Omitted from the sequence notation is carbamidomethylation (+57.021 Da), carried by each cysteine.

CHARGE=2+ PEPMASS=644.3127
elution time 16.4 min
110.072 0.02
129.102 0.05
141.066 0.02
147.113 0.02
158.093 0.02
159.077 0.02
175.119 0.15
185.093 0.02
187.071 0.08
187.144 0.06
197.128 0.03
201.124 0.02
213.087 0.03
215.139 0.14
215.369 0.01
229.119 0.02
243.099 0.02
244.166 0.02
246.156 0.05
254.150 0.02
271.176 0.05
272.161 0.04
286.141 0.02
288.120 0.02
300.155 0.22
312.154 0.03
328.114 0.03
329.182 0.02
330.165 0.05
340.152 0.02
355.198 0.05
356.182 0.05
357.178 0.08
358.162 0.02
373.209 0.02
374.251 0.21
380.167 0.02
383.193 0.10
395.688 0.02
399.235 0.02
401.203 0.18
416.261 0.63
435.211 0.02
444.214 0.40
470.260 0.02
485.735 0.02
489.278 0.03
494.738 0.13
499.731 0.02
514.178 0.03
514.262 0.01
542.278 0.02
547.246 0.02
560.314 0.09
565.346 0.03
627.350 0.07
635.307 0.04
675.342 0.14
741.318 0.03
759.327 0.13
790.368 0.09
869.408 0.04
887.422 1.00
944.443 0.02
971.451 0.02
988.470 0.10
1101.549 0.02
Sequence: ADLTPDDADARK (99%)
Molecular formula: C52H86N16O22 | Mass error: +0.5 ppm | Share of listed intensity explained: 68% | From protein: 2,3,4,5-tetrahydropyridine-2-carboxylate N-succinyltransferase (dapD, Q0RCS7) | Measured neutral mass: 1286.611 Da | Order not fixed by the main ion series: A1-D2, A10-R11
Annotation: y1 147.113, y3 374.251, y4 489.278, y5 560.314, y6 675.342, y7 790.368, y7++ 395.688, y8 887.422, y8++ 444.214, y9 988.470, y9++ 494.738, y10 1101.549, b2 187.071, b3 300.155, b4 401.203, y1-H2O 129.102, y8-H2O 869.408, y8-H2O++ 435.211, y9-NH3 971.451, y9-H2O++ 485.735, y10-H2O++ 542.278, b4-H2O 383.193, a2 159.077, a3 272.161, a4 373.209, p-H2O++ 635.307, PD-CO internal 185.093, LT-CO internal 187.144, LT-H2O internal 197.128, DL-CO internal 201.124, PD internal 213.087, LT internal 215.139, DL internal 229.119, DLT-H2O internal 312.154, PDD internal 328.114, DLT internal 330.165, PDDAD internal 514.178

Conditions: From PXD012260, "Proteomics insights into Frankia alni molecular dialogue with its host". Species of origin: Frankia alni ACN14a. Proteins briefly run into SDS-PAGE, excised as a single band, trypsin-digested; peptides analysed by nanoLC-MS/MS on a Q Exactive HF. Experimental condition: strain: ACN14a. Enzyme: trypsin.